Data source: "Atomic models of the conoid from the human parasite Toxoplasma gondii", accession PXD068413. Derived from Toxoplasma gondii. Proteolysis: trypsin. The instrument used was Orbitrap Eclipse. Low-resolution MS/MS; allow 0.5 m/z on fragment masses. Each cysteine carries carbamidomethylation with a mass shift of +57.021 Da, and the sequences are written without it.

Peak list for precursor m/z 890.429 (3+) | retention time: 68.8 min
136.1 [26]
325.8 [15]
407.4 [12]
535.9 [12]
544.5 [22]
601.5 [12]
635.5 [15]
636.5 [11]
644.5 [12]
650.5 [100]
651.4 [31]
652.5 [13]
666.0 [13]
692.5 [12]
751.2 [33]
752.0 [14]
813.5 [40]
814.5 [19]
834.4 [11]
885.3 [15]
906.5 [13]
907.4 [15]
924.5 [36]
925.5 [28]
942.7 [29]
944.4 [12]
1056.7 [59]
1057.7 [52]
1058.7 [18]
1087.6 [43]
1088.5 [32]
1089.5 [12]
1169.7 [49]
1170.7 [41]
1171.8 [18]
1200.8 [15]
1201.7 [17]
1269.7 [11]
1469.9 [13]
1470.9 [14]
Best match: AVHNDDNSAYLSNVLNEYPGAHIR - very likely, 90%
Bonds covered: 9 of 23
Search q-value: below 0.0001
Protein: Aspartic protease 3 (ASP3, Q6J6C2)
Protein's organism: Toxoplasma gondii
Measured neutral mass: 2668.265 Da
Order not shown by the fragments: A1-A9, N13-V14, P19-R24
What each peak is:
136.1 [26] (imm. Y)
325.8 [15] (y(6)++)
407.4 [12] (y(3)-H2O or y(7)++)
535.9 [12] (?)
544.5 [22] (b(10)++)
601.5 [12] (?)
635.5 [15] (?)
636.5 [11] (?)
644.5 [12] (b(12)++)
650.5 [100] (y(6))
651.4 [31] (y(6) 13C)
652.5 [13] (?)
666.0 [13] (?)
692.5 [12] (?)
751.2 [33] (b(14)++)
752.0 [14] (?)
813.5 [40] (y(7))
814.5 [19] (y(7) 13C)
834.4 [11] (?)
885.3 [15] (?)
906.5 [13] (b(9)-H2O)
907.4 [15] (b(9)-NH3)
924.5 [36] (b(9))
925.5 [28] (?)
942.7 [29] (y(8))
944.4 [12] (?)
1056.7 [59] (y(9))
1057.7 [52] (?)
1058.7 [18] (?)
1087.6 [43] (b(10) or b(20)++)
1088.5 [32] (?)
1089.5 [12] (?)
1169.7 [49] (y(10))
1170.7 [41] (y(10) 13C)
1171.8 [18] (?)
1200.8 [15] (b(11))
1201.7 [17] (?)
1269.7 [11] (b(12)-H2O)
1469.9 [13] (y(13))
1470.9 [14] (y(13) 13C)